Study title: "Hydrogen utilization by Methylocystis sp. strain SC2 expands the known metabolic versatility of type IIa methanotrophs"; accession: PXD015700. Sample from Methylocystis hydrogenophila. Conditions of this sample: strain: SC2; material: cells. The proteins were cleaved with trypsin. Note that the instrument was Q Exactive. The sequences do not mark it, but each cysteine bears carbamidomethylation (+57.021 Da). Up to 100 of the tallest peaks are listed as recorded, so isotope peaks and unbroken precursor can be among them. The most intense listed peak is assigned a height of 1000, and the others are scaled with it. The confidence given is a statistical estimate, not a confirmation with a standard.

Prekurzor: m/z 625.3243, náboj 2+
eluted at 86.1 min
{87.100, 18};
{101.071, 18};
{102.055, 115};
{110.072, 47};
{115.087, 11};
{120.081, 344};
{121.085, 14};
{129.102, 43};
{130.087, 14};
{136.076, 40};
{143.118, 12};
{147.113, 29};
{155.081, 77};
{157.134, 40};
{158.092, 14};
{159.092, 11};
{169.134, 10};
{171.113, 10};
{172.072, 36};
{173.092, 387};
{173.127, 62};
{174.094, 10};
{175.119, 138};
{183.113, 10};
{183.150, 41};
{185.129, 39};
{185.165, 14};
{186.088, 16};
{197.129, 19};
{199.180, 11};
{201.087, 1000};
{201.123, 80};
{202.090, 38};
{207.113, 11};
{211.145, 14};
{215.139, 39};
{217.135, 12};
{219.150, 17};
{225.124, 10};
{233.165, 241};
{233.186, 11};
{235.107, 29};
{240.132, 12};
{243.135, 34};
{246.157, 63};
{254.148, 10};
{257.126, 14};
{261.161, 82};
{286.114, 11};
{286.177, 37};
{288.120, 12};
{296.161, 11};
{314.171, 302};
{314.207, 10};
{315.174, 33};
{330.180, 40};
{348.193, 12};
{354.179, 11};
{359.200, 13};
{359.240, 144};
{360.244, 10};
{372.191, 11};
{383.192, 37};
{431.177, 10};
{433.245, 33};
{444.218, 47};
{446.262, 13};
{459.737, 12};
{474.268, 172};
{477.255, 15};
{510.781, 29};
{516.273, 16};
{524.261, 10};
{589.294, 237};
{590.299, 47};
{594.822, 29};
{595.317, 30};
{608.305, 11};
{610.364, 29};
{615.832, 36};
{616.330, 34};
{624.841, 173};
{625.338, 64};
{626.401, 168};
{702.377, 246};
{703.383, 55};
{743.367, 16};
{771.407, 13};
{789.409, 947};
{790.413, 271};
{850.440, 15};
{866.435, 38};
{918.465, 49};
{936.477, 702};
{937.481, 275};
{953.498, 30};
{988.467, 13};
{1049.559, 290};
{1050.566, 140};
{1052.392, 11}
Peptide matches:
1. AELFSLDDIAR - high
Mods: none; Elemental formula: C55H88N14O19; Monoisotopic mass: 1248.6350 Da; Error: -0.8 ppm; Intensity explained: 82%; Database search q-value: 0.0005; From protein: Deoxyguanosinetriphosphate triphosphohydrolase-like protein (dgt, A0ABX6EM96); Location: 265-275; Neutral mass: 1248.634 Da; Order not fixed by the main ion series: A1-E2
Ion assignments: 102.06: imm. E, 120.08: imm. F, 121.09: imm. F 13C, 157.13: IA-28 internal, 158.09: y1-17, 173.09: a2, 173.13: SL-28 internal, 174.09: a2 13C, 175.12: y1, 183.11: SL-18 internal, 185.13: IA internal, 201.09: b2, 201.12: SL internal, 202.09: b2 13C, 207.11: FS-28 internal, 215.14: EL-28 internal, 225.12: EL-18 internal, 233.17: LF-28 internal, 235.11: FS internal, 243.14: EL internal, 246.16: y2, 261.16: LF internal, 286.18: a3, 296.16: b3-18, 314.17: b3, 315.17: b3 13C, 330.18: LFS-18 internal, 348.19: LFS internal, 359.24: y3, 360.24: y3 13C, 431.18: SLDD internal, 459.74: y8-18^2+, 474.27: y4, 589.29: y5, 590.30: y5 13C, 702.38: y6, 703.38: y6 13C, 789.41: y7, 790.41: y7 13C, 918.47: y8-18, 936.48: y8, 937.48: y8 13C, 1049.56: y9, 1050.57: y9 13C